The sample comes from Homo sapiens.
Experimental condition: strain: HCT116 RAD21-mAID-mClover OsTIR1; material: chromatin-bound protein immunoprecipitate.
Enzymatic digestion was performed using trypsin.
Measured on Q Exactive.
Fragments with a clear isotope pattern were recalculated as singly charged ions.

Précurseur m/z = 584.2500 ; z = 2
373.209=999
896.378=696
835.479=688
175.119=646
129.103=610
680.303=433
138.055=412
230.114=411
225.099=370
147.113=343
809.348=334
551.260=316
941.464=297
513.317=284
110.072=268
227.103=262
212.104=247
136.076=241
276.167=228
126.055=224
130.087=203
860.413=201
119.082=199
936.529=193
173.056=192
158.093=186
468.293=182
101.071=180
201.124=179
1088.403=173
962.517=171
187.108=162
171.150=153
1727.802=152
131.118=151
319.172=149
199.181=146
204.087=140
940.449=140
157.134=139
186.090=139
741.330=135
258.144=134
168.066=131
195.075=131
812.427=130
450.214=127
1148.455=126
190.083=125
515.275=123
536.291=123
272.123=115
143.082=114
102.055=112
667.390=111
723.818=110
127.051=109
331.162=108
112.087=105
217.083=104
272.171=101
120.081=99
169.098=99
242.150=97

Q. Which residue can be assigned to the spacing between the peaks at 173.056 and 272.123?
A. A gap of 99.067 fits valine (V), residue mass 99.068.

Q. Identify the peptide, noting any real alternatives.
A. GDVSEETMGSR
Confidence: firm
Also possible: none

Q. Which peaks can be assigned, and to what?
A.
mz,ion
896.378,y8+
175.119,y1+
680.303,y6+
809.348,y7+
551.260,y5+
173.056,b2+
158.093,y1-NH3+
319.172,y3+
450.214,y4+
272.123,b3+
102.055,Imm-E
112.087,Imm-R-NH3